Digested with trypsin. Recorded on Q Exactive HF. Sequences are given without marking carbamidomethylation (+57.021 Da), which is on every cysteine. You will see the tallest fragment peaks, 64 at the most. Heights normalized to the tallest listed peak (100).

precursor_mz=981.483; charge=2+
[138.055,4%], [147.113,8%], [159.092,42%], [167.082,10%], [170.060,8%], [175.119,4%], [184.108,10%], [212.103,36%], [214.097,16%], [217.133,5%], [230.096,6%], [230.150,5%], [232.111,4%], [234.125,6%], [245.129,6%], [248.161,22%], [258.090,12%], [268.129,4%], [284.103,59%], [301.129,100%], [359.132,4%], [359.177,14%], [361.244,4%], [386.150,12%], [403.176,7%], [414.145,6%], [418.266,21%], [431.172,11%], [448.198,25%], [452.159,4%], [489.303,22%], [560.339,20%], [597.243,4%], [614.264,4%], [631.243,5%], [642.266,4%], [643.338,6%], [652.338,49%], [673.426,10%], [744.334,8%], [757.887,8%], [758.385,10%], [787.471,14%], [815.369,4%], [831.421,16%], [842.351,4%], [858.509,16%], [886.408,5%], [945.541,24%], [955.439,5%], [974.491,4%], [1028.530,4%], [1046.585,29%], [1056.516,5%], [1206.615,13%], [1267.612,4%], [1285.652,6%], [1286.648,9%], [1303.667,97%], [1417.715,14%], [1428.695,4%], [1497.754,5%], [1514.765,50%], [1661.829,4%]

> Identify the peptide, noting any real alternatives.
#1 WNFPNPCTSANLAAGLTK (high, 99%)

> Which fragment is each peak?
301.129,b2
1303.667,y13
284.103,b2-17
1514.765,y15
652.338,y13^2
159.092,imm W
212.103,int. PN
1046.585,y11
448.198,b3
945.541,y10
489.303,y5
248.161,y2
418.266,y4
560.339,y6
831.421,y16^2
858.509,y9
787.471,y8
1417.715,y14
1206.615,y12
258.090,int. PC
431.172,b3-17
184.108,int. PN-28
673.426,y7
758.385,y15^2 M+1
1286.648,y13-17
757.887,y15^2
147.113,y1
245.129,int. FP
643.338,y13-18^2
1285.652,y13-18
230.096,int. PC-28
217.133,int. FP-28
230.150,y2-18
1661.829,y16
642.266,b5-17
361.244,y3

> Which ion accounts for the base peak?
m/z 301.129 represents b2, namely the first 2 residues (WN), charge 1+.

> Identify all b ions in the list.
b2 and b3.

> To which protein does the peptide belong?
Uncharacterized protein (DPMN_163179, A0A9D4ERL0), residues 499 to 516.

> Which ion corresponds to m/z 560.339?
It is y6 at m/z 560.339: the last 6 residues (AAGLTK), charge 1+.